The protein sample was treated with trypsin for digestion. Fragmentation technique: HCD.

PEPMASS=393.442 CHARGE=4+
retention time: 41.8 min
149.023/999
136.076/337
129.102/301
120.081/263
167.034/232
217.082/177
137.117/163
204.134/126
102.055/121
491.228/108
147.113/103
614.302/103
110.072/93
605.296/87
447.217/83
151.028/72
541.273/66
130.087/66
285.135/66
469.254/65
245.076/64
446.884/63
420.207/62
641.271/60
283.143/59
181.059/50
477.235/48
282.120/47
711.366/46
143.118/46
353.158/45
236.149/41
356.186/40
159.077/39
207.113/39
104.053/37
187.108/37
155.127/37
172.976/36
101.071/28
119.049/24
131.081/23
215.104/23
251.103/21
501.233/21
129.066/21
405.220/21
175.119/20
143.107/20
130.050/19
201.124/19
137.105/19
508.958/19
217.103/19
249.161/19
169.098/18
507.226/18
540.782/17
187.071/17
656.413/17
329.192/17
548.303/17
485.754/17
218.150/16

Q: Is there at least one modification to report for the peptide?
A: No, there is none to report.

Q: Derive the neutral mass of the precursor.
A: Neutral mass: 1569.739 Da; formula: (m/z − 1.00728) × 4.

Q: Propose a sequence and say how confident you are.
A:
  VDEEQMKYKSEGK, confident

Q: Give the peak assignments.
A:
147.113  y1
204.134  y2
420.207  y4
548.303  y5
711.366  y6
356.186  y6++
485.754  y8++
614.302  y10++
491.228  y12+++
215.104  b2
129.102  y1-H2O
130.087  y1-NH3
540.782  y9-H2O++
541.273  y9-NH3++
605.296  y10-H2O++
187.108  a2
101.071  immonium Q
102.055  immonium E
104.053  immonium M
136.076  immonium Y

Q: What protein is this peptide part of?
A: X-ray repair cross-complementing protein 5 (XRCC5, P13010), residues 326 to 338.

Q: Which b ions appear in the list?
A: b2.